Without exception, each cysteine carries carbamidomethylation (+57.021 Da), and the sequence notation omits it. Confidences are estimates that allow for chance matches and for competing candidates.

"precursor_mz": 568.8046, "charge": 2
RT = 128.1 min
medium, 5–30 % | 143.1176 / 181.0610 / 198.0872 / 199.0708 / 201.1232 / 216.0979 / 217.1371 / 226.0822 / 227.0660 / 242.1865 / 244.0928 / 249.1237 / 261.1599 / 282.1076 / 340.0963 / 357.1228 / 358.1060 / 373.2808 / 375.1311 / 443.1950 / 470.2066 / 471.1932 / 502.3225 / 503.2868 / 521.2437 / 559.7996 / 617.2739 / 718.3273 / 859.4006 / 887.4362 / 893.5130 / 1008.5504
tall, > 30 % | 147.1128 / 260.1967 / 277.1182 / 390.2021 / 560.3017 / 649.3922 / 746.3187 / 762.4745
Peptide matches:
* QDMIFEILK	almost certain, 99%
Modifications: none | Chemical formula: C52H85N11O15S | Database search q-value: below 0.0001 | From protein: Transcription termination factor Rho (rho, A0A1Z3NDS0) | Residues: 179-187 | Species: Bdellovibrio bacteriovorus | Residues the ladder does not order: none
Interpreted peaks:
147.1128: y1
216.0979: a2
226.0822: b2-H2O
227.0660: b2-NH3
242.1865: y2-H2O
244.0928: b2
249.1237: int(FE-CO)
260.1967: y2
261.1599: int(IF)
277.1182: int(FE)
357.1228: b3-H2O
358.1060: b3-NH3
373.2808: y3
375.1311: b3
390.2021: int(IFE)
470.2066: b4-H2O
471.1932: b4-NH3
502.3225: y4
503.2868: int(IFEI)
521.2437: int(MIFE)
559.7996: prec-H2O++
560.3017: prec-H2O++ M+1
617.2739: b5-H2O
649.3922: y5
746.3187: b6-H2O
762.4745: y6
859.4006: b7-H2O
893.5130: y7
1008.5504: y8

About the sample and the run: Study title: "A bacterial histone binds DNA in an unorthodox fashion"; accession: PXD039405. Sample details: organism: Bdellovibrio bacteriovorus; material: cells; extract: whole cell extract; method: Q Exactive, HCD, 120 min gradient. Digestion: trypsin. Fragmentation | HCD.